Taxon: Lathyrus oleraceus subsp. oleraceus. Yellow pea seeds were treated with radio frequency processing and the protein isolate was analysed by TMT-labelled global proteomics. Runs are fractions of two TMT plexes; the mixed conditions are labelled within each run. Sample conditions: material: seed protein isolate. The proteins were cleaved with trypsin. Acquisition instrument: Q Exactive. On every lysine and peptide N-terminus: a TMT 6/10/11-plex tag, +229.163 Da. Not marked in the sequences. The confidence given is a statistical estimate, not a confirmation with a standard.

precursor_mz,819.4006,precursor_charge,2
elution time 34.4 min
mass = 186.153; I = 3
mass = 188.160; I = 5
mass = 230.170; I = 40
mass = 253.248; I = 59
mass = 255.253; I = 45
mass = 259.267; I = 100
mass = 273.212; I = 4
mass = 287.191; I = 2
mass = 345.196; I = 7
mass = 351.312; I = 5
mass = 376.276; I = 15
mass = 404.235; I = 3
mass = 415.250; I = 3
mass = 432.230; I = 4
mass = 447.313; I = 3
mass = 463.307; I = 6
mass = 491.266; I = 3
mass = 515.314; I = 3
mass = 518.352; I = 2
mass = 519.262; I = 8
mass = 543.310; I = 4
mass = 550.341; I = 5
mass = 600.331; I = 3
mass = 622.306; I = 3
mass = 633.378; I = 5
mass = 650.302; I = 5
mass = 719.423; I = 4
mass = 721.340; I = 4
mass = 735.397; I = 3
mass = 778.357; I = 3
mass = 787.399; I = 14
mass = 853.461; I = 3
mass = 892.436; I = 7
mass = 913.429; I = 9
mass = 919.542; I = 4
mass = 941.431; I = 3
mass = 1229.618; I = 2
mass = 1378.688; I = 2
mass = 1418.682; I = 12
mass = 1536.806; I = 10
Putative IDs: {"DSSMAGYM[Oxidation]SSK": 0.99}
PTMs: oxidation on M8
Elemental formula: C62[13C]8H114N14[15N]2O24S2
Calculated monoisotopic mass: 1636.7842 Da
Precursor mass error: +1.5 ppm
Backbone bonds with an ion: 10 of 10
Order not shown by the fragments: none
Assigned peaks: [(230.17, "cleaved tag"), (376.28, "y1"), (787.40, "p-CH4SO²⁺"), (913.43, "a7"), (519.26, "b3"), (345.20, "b1"), (463.31, "y2"), (650.30, "b4"), (550.34, "y3"), (633.38, "y4-CH4SO"), (721.34, "b5"), (432.23, "b2"), (941.43, "b7"), (622.31, "a4"), (778.36, "b6"), (491.27, "a3"), (853.46, "y6-CH4SO"), (404.24, "a2")]
Another precursor seems to contribute: GQQGYEATKDTVSNAAK, 3+, precursor 819.12. Ions: b2 415.25, y2 447.31, y3 518.35, b3 543.31, b4 600.33, y5 719.42, b6 892.44, y7 919.54, b10 1536.81